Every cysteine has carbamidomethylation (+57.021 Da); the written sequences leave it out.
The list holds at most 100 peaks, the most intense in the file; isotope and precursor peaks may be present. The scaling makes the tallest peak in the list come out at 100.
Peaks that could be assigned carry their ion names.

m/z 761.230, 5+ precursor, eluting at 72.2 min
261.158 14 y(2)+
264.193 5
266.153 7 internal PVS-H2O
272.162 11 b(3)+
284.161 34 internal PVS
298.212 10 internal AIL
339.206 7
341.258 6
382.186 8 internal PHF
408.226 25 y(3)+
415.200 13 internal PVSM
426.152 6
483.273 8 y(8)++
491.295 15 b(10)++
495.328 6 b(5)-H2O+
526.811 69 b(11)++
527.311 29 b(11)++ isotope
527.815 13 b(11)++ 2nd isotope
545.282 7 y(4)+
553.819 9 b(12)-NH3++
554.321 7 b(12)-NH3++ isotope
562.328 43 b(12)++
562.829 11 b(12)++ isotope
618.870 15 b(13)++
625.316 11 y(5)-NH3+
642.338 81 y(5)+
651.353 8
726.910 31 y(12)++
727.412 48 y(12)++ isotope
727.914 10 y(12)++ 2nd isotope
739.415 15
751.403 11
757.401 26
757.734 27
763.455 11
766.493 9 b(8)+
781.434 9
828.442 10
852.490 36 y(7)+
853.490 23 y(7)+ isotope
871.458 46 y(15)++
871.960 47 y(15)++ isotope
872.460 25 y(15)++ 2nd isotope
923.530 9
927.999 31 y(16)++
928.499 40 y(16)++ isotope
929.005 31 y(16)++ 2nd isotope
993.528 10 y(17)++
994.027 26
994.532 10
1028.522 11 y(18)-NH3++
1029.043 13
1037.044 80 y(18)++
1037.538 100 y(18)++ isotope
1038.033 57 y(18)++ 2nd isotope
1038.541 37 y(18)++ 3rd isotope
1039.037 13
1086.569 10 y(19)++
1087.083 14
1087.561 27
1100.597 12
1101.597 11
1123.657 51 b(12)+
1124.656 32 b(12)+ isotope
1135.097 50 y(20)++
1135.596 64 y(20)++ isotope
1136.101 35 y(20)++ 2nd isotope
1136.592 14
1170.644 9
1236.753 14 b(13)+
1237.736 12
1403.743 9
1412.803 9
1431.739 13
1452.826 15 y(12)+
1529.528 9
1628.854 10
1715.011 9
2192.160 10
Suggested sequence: TVALKGPVTNAAILLAPVSMLSSDFRPSLPLPHFNK (confidence 99%)
Share of listed intensity explained: 78%
Cleavages seen: 19 of 35
From protein: WD repeat-containing protein 18 (WDR18, Q9BV38)

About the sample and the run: This one is from Homo sapiens. Enzymatic digestion was performed using trypsin. Fragmentation mode: HCD.